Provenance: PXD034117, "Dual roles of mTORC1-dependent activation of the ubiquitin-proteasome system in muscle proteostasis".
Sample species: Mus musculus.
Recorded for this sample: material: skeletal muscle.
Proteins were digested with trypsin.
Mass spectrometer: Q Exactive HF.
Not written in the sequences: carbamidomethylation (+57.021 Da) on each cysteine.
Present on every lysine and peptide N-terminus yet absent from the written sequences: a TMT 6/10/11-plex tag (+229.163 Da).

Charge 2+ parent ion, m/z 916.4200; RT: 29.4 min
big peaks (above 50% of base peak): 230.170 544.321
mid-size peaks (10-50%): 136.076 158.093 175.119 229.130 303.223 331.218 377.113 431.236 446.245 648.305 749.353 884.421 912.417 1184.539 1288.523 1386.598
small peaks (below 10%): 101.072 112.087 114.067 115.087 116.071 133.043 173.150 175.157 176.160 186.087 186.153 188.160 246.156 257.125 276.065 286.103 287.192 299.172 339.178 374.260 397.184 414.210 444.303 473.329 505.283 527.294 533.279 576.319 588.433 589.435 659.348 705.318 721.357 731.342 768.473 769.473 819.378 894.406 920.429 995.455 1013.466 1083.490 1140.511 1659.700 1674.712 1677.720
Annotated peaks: 175.119 is y1 +R; 246.156 is y2 +A; 431.236 is y4 +GQ; 544.321 is y5 +I; 659.348 is y6 +D; 819.378 is y7 +C; 920.429 is y8 +T; 1083.490 is y9 +Y; 1184.539 is y10 +T; 1386.598 is y12 +SD; 331.218 is b1 +T; 446.245 is b2 +D; 533.279 is b3 +S; 648.305 is b4 +D; 749.353 is b5 +T; 912.417 is b6 +Y; 1013.466 is b7 +T; 1288.523 is b9 +CD; 158.093 is y1-NH3; 229.130 is y2-NH3; 414.210 is y4-NH3; 527.294 is y5-NH3; 731.342 is b5-H2O; 894.406 is b6-H2O; 995.455 is b7-H2O; 303.223 is a1; 505.283 is a3; 721.357 is a5; 884.421 is a6; 186.087 is GQ internal; 257.125 is GQA internal; 276.065 is CD internal; 299.172 is IGQ internal; 377.113 is TCD internal; 101.072 is immonium Q; 112.087 is immonium R-NH3; 133.043 is immonium C(cam); 136.076 is immonium Y; 230.170 is whole tag
Leading candidate: TDSDTYTCDIGQAR [confident]
Mods: only the fixed ones
Theoretical neutral mass: 1830.8257 Da
Precursor error: -0.1 ppm
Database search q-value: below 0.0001
Protein: Obscurin (Obscn, A2AAJ9)
Taxon: Mus musculus
Measured neutral mass: 1830.825 Da